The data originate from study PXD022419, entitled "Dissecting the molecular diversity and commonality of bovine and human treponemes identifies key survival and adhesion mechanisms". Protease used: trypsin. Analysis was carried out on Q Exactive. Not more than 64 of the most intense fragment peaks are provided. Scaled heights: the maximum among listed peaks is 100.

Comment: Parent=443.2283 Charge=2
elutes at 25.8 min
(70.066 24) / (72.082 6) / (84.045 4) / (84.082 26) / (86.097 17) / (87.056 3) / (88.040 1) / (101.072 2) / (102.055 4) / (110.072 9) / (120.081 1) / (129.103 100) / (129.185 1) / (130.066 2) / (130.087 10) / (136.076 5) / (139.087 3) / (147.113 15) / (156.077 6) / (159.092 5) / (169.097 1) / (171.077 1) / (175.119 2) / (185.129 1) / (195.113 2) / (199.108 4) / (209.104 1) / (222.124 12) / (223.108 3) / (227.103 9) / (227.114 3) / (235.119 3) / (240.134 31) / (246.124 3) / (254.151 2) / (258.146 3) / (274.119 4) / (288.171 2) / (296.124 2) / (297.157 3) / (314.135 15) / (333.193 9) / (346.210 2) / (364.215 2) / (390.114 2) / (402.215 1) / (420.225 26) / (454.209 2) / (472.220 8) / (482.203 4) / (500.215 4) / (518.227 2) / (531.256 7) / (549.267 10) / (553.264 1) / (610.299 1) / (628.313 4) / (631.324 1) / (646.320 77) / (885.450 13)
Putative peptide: (pyro)-QKPESWK
Estimated probability: 0.99
Mods: cyclisation to pyroglutamate on the N-terminus
Molecular formula: C41H60N10O12
Calculated monoisotopic mass: 884.4392 Da
Matched intensity: 81%
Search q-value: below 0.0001
Residues the ladder does not order: Q1-K2
Assignments: 70.066 is imm(P), 84.045 is a1, 84.082 is imm(K-NH3), 101.072 is imm(Q), 102.055 is imm(E), 129.103 is y1-H2O, 130.087 is y1-NH3, 147.113 is y1, 159.092 is imm(W), 199.108 is int(PE-CO), 222.124 is b2-H2O, 223.108 is b2-NH3, 227.103 is int(PE), 240.134 is b2, 246.124 is int(SW-CO), 274.119 is int(SW), 296.124 is int(PES-H2O), 314.135 is int(PES), 333.193 is y2, 402.215 is y3-H2O, 420.225 is y3, 500.215 is int(PESW), 531.256 is y4-H2O, 549.267 is y4, 553.264 is b5, 628.313 is y5-H2O, 646.320 is y5, 885.450 is prec